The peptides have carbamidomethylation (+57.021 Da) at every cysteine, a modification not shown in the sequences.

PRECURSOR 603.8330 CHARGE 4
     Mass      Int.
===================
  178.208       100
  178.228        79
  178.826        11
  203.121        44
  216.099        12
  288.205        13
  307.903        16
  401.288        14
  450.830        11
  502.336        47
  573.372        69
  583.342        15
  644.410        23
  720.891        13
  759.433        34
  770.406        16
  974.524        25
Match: MVINHLEK[GG]LFVTNDAATILR
Certainty: 90%
PTMs: a diglycine remnant of ubiquitin on K8
Mass error: +1.4 ppm
Matched intensity: 52%
Protein: T-complex protein 1 subunit theta (CCT8, P50990)
Protein positions: 55-74
Species: Homo sapiens
Precursor neutral mass: 2411.303 Da
Residues the ladder does not order: M1-V11, T12-N13, L19-R20
Identified fragments:
573.372  y5
502.336  y4
203.121  a2
759.433  y7
974.524  y9
644.410  y6
401.288  y3
288.205  y2
216.099  internal TN

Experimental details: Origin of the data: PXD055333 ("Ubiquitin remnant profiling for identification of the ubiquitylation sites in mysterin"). The sample derives from Homo sapiens. Sample conditions: strain: HEK293T; material: cells; genotype: mysterin RZ finger mutant (H4509A) overexpression; extract: K-ε-GG ubiquitin remnant peptide enrichment. Digestion protease: trypsin. Spectra were recorded on Orbitrap Fusion Lumos using HCD fragmentation.